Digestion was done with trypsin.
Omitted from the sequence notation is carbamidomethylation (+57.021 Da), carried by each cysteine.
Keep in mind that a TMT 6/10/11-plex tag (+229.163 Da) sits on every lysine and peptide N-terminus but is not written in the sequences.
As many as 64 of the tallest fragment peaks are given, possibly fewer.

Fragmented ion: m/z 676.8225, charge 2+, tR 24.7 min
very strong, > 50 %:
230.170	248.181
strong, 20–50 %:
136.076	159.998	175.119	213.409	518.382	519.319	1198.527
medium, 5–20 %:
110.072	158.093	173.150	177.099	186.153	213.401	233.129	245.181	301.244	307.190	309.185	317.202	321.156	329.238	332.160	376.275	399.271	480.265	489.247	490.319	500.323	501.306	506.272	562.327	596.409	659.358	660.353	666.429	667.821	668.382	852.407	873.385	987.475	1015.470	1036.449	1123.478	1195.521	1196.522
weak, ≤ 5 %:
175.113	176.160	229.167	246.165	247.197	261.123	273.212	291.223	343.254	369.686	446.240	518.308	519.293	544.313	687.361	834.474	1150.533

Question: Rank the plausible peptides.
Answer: SYSGGGGGYYR 0.99

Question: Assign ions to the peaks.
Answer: 175.119 = y1 +R | 873.385 = y9 | 1036.449 = y10 +Y | 317.202 = b1 +S | 480.265 = b2 +Y | 852.407 = b8 | 1015.470 = b9 +Y | 158.093 = y1-NH3 | 321.156 = y2-NH3 | 987.475 = a9 | 667.821 = precursor-H2O 2+ | 136.076 = immonium Y | 230.170 = tag ion

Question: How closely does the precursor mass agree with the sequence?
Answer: m/z (calc) = 676.8253; error = -4.1 ppm.

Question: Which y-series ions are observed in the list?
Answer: y1, y9 and y10.

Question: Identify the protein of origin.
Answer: DUF1517 domain-containing protein (Synpcc7942_1059, Q31PD0), residues 56 to 66.

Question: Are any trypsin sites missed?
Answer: Zero.